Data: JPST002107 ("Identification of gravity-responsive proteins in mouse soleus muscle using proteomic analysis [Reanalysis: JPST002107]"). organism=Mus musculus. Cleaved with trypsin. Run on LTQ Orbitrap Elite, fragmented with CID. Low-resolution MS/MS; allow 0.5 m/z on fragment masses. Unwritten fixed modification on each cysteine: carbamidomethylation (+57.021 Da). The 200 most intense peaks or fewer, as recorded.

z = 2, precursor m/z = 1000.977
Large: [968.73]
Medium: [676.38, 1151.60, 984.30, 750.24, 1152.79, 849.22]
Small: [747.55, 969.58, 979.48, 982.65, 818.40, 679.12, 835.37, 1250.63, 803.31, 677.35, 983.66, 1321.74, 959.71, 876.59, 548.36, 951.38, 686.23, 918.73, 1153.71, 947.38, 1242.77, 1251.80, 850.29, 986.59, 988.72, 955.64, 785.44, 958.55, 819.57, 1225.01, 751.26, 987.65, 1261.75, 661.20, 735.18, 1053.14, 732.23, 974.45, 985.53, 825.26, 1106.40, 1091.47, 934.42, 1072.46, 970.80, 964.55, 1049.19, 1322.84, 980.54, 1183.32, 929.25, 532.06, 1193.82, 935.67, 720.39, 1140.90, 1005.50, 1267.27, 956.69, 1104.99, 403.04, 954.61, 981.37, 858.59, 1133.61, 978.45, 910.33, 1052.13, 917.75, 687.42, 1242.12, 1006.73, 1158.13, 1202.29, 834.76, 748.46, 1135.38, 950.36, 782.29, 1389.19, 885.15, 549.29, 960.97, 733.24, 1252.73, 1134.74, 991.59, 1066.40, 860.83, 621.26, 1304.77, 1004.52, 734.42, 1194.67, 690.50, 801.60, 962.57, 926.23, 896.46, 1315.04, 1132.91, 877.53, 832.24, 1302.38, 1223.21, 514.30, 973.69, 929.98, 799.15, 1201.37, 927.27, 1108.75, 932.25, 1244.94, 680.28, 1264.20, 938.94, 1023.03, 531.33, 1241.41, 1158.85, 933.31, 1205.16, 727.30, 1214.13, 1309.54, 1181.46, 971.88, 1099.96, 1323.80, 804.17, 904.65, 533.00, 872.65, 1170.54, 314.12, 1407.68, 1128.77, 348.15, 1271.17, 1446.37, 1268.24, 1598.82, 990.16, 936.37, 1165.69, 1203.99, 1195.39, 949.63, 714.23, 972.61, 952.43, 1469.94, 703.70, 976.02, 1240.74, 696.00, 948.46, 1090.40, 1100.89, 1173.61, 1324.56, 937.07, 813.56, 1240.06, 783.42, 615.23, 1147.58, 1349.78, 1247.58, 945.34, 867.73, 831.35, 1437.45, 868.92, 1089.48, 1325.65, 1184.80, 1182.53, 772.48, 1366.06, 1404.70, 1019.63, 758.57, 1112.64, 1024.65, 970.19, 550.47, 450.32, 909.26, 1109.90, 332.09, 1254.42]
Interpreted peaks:
676.38 → y5
747.55 → y6
818.40 → y7
1151.60 → y10
1250.63 → y11
1321.74 → y12
751.26 → b7
986.59 → y9-H2O
1133.61 → y10-H2O
979.48 → b9-H2O
677.35 → y5 isotope
748.46 → y6 isotope
819.57 → y7 isotope
980.54 → b9-H2O isotope
1134.74 → y10-H2O isotope
1152.79 → y10 isotope
1251.80 → y11 isotope
1322.84 → y12 isotope
Call: [+43.0058]-SSDAEM[+15.9949]AVFGEAAPYLRK
Est. probability: 85%
Also possible: another sequence or form [15%]
Chemical formula: C86H133N23O30S | Intensity explained: 19% | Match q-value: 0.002 | Observed mass: 1999.939 Da | Stretches of unproven order: S1-M6, F9-E11, P14-K18